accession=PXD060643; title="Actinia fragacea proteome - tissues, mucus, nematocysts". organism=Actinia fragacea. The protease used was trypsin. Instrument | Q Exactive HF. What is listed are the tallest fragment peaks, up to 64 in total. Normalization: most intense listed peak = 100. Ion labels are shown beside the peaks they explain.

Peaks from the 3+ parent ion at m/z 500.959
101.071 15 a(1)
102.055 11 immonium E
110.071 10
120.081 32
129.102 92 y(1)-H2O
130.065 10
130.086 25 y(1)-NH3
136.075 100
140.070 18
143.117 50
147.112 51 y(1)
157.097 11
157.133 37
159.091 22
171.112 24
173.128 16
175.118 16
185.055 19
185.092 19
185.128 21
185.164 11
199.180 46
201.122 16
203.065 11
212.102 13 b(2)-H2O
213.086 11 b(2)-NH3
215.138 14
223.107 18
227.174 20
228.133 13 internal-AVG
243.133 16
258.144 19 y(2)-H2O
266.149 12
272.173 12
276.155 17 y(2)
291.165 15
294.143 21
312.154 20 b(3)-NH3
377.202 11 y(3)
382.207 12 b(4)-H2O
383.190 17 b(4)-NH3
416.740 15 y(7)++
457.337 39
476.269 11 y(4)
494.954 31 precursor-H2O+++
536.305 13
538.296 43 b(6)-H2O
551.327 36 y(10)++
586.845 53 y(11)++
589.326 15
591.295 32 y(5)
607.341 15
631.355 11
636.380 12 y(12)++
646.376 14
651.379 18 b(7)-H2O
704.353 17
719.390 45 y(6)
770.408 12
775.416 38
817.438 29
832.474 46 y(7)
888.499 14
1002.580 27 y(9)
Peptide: QTVAVGIIKDVTEK [confident, 99%]
Explained intensity: 46% | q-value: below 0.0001 | Protein match: Elongation factor 1-alpha (LOC116294151, A0A6P8HMH9) | Stretches of unproven order: Q1-T2, G6-I7